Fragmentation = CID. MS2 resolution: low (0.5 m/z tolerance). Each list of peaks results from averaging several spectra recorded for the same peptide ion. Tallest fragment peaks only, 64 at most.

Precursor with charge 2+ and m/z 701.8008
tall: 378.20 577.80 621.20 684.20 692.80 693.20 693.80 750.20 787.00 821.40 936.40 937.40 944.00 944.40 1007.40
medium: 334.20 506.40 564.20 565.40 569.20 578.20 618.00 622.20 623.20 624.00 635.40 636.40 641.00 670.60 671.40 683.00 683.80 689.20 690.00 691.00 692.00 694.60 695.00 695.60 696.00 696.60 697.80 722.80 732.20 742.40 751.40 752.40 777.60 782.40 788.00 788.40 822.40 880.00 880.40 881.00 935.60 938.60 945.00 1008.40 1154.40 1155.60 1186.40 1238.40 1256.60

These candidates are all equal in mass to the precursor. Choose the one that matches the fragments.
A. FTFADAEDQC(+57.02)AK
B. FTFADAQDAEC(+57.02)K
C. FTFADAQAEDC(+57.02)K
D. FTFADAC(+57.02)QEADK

Option A.

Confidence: 99%
Ion assignments: y3 = 378.20, y5 = 621.20, y6 = 750.20, y7 = 821.40, y8 = 936.40, y9 = 1007.40, y10 = 1154.40, y10^2+ = 577.80, b7 = 782.40, b11 = 1256.60, b5-H2O = 564.20, p-H2O^2+ = 692.80, y5 iso1 = 622.20, y7 iso1 = 822.40, y8 iso1 = 937.40, y10 iso1 = 1155.60